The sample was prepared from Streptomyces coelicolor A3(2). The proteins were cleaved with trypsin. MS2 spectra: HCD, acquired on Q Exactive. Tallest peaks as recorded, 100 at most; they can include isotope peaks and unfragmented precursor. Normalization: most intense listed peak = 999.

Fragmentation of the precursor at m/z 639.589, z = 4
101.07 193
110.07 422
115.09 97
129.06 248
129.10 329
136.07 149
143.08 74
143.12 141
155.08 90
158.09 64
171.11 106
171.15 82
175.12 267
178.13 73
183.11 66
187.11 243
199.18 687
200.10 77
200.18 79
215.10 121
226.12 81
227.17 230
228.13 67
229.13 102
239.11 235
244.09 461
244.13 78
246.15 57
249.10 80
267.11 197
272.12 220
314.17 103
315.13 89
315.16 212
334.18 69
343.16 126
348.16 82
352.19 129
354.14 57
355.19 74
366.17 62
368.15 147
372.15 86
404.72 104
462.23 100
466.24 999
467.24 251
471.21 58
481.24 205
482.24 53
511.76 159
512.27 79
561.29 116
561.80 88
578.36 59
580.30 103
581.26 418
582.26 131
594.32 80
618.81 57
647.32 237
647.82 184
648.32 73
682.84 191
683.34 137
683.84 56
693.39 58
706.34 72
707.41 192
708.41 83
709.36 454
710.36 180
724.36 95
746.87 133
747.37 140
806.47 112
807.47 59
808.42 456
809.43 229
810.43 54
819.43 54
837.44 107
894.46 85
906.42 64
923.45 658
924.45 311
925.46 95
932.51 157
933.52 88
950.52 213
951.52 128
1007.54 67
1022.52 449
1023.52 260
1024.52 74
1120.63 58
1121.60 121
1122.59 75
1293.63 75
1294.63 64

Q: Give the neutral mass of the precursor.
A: 2554.327 Da, the result of (m/z minus 1.00728) times 4.

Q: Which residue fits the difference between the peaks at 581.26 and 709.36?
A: The gap is 128.10, which matches lysine (K), residue mass 128.09.

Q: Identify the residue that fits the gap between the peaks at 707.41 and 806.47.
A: Spacing 99.06 -> valine (V), residue mass 99.07.

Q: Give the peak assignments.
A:
466.24,y4
199.18,a2
923.45,y8
244.09,internal AGD
808.42,y7
709.36,y6
1022.52,y9
110.07,imm. H
581.26,y5
924.45,y8 iso1
175.12,y1
1023.52,y9 iso1
467.24,y4 iso1
129.06,internal GA
187.11,internal VS
647.32,y12(2+)
239.11,internal TH
227.17,b2
809.43,y7 iso1
272.12,internal GDV
950.52,b9
315.16,internal SGLG
481.24,internal LTHE
267.11,internal HE
101.07,internal GA-CO
707.41,b6
682.84,y13(2+)
647.82,y12(2+) iso1
710.36,y6 iso1
511.76,y9(2+)
932.51,b9-H2O
136.07,imm. Y
368.15,internal THE
143.12,internal GL-CO
747.37,y15(2+) iso1
683.34,y13(2+) iso1
746.87,y15(2+)
582.26,y5 iso1
352.19,internal LTH
951.52,b9 iso1
343.16,internal AGDV
215.10,internal DV
561.29,y10(2+)
806.47,b7
171.11,internal GL
404.72,y7(2+)
314.17,internal DVV
229.13,y2-NH3
462.23,y8(2+)
115.09,internal AA-CO
925.46,y8 iso2
315.13,internal AAGD
933.52,b9-H2O iso1
561.80,y10(2+) iso1
708.41,b6 iso1
348.16,internal HEV-H2O
249.10,internal HE-H2O
512.27,y9(2+) iso1
200.18,a2 iso1
244.13,internal KD
200.10,internal GAA
1293.63,y12
143.08,internal AA
1024.52,y9 iso2
648.32,y12(2+) iso2
334.18,internal LTH-H2O
228.13,internal GLG
158.09,y1-NH3
906.42,y8-NH3
1294.63,y12 iso1
366.17,internal HEV
578.36,b5
807.47,b7 iso1
1120.63,b11
618.81,y11(2+)
246.15,y2
683.84,y13(2+) iso2
810.43,y7 iso2
482.24,internal LTHE iso1

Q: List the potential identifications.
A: IILTHEVSGLGAAGDVVDVKDGYAR, very high, 99%

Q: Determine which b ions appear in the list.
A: b2, b5, b6, b7, b9 and b11.